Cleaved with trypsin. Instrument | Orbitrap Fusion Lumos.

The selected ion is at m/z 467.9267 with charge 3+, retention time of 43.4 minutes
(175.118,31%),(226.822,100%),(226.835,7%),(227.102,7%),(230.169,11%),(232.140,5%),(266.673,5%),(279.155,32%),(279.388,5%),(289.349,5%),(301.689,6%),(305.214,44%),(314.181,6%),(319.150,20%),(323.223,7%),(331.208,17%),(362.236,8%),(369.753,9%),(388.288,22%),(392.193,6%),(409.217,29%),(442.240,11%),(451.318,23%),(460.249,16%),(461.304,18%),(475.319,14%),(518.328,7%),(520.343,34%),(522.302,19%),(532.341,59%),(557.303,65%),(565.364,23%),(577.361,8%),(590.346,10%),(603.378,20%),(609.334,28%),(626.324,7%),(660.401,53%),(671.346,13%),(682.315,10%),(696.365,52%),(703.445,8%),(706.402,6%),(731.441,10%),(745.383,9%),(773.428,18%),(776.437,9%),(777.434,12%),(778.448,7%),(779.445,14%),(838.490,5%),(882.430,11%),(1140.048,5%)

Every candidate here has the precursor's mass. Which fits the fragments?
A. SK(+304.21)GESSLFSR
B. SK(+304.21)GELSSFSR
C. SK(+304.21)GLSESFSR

A fits best. The matched b and y ions number 9 for A, 7 for B and 5 for C.

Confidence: very high
Assigned peaks: 696.365 = y6; 305.214 = whole tag; 520.343 = b2; 175.118 = y1; 409.217 = y3; 609.334 = y5; 522.302 = y4; 882.430 = y8; 577.361 = b3; 706.402 = b4; 392.193 = y3-NH3
Likely co-fragmented peptide: (+304.21)-GLGAGANPEVGR, 3+, precursor 467.93. Ions: 232.140 = y2; 331.208 = y3; 460.249 = y4; 475.319 = b2; 532.341 = b3; 557.303 = y5; 603.378 = b4; 660.401 = b5; 671.346 = y6